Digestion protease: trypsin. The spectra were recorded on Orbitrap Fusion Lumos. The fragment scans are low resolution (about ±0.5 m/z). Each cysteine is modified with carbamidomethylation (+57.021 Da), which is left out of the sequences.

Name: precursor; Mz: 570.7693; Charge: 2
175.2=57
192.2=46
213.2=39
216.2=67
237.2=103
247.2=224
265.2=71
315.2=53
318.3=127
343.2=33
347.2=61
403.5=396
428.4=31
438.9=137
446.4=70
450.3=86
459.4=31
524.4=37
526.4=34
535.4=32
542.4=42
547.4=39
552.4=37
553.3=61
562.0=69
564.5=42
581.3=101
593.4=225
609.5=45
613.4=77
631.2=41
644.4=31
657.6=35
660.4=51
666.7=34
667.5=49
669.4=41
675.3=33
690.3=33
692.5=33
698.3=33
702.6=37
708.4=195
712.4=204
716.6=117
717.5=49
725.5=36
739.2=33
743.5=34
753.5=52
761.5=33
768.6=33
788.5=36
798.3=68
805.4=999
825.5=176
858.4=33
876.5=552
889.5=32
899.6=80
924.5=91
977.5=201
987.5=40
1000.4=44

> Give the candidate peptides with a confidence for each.
1) YTAPDFVGDR - 0.99

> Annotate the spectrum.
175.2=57 y1
192.2=46 n/a
213.2=39 n/a
216.2=67 n/a
237.2=103 a2
247.2=224 b2-H2O
265.2=71 b2
315.2=53 n/a
318.3=127 b3-H2O
343.2=33 n/a
347.2=61 y3
403.5=396 y7++
428.4=31 y4-H2O
438.9=137 y8++
446.4=70 y4
450.3=86 n/a
459.4=31 n/a
524.4=37 n/a
526.4=34 n/a
535.4=32 n/a
542.4=42 n/a
547.4=39 n/a
552.4=37 n/a
553.3=61 n/a
562.0=69 n/a
564.5=42 n/a
581.3=101 n/a
593.4=225 y5
609.5=45 n/a
613.4=77 n/a
631.2=41 n/a
644.4=31 n/a
657.6=35 n/a
660.4=51 n/a
666.7=34 n/a
667.5=49 n/a
669.4=41 n/a
675.3=33 n/a
690.3=33 y6-H2O
692.5=33 n/a
698.3=33 n/a
702.6=37 n/a
708.4=195 y6
712.4=204 n/a
716.6=117 n/a
717.5=49 n/a
725.5=36 n/a
739.2=33 n/a
743.5=34 n/a
753.5=52 n/a
761.5=33 n/a
768.6=33 n/a
788.5=36 y7-NH3
798.3=68 n/a
805.4=999 y7
825.5=176 n/a
858.4=33 y8-H2O
876.5=552 y8
889.5=32 n/a
899.6=80 n/a
924.5=91 n/a
977.5=201 y9
987.5=40 n/a
1000.4=44 n/a

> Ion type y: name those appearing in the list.
y1, y3, y4, y5, y6, y7, y8 and y9.

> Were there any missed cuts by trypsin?
None.

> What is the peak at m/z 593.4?
m/z 593.4 = y5; the last 5 residues (FVGDR), charge 1+.